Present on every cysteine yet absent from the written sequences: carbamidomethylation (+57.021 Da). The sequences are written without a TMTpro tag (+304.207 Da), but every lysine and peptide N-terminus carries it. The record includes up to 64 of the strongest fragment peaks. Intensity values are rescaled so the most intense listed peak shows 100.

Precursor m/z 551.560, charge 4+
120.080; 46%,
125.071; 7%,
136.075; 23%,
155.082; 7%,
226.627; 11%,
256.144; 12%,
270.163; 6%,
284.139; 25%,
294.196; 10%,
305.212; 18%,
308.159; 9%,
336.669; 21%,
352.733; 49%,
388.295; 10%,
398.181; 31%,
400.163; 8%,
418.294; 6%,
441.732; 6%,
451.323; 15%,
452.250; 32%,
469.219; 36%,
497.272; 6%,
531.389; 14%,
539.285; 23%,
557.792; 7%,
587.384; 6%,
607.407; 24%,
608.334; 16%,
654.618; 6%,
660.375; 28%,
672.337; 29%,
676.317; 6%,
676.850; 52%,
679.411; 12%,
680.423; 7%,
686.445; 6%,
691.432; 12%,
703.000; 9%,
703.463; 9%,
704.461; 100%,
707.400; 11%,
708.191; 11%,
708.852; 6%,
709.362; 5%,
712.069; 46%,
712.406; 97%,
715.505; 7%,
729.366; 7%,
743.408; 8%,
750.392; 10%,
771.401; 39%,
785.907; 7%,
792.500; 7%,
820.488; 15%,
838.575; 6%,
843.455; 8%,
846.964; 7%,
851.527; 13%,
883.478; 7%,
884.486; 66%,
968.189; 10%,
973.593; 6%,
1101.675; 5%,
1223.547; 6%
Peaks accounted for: 704.461 [y(4)], 884.486 [b(5)], 352.733 [y(4)²⁺], 120.080 [F immonium], 771.401 [b(4)], 469.219 [int. PWNA], 452.250 [b(1)], 398.181 [int. PWN], 672.337 [b(3)], 660.375 [y(9)²⁺], 607.407 [y(3)], 136.075 [Y immonium], 305.212 [whole tag], 608.334 [b(3)-CH4SO], 820.488 [b(5)-CH4SO], 851.527 [y(5)], 707.400 [b(4)-CH4SO], 743.408 [a(4)], 587.384 [int. PGK]
Top candidate: M[+15.9949]YGVLPWNAFPGKV - near certain, 99%
Molecular formula: C93[13C]14H161N19[15N]4O24S
Matched intensity: 51%
Cleavages seen: 7 of 13
Neutral mass: 2202.211 Da
Order taken from the database: Y2-G3, P6-A9, G12-V14

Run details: The origin of the sample is Homo sapiens. Sample details: run type: fraction series; material: spinal cord tissue; extract: high-pH reversed-phase peptide fraction; fraction: 43. Digestion was done with trypsin. Fragmentation: HCD; instrument: Orbitrap Astral.